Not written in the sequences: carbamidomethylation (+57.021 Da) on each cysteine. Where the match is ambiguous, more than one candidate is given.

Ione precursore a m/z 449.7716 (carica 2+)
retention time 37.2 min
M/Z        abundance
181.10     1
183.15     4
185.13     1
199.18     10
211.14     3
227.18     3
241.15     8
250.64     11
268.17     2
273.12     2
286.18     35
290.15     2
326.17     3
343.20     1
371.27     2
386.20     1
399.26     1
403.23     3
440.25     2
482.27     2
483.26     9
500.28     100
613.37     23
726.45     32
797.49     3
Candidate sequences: {"TALIPLDR": 0.99}
Mods: none
Calculated mass: 897.5284 Da
Backbone bonds with an ion: 6 of 7
Source protein: Mmc1 C-terminal domain-containing protein (CTHT_0065250, G0SG69)
Taxon: Chaetomium thermophilum
Observed mass: 897.529 Da
Fragment assignments: [(500.28, "y4"), (286.18, "b3"), (726.45, "y6"), (613.37, "y5"), (250.64, "y4++"), (199.18, "LI-CO internal"), (483.26, "y4-NH3"), (183.15, "IP-CO internal"), (403.23, "y3"), (797.49, "y7"), (211.14, "IP internal"), (326.17, "PLD internal"), (227.18, "LI internal"), (273.12, "y2-NH3"), (371.27, "a4"), (268.17, "b3-H2O"), (290.15, "y2"), (482.27, "y4-H2O"), (185.13, "AL internal"), (386.20, "y3-NH3"), (399.26, "b4")]

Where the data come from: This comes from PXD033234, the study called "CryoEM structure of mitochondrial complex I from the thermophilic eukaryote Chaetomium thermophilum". Sample: Thermochaetoides thermophila. Proteins were cut into peptides with trypsin. Acquired on Orbitrap Fusion Lumos with HCD.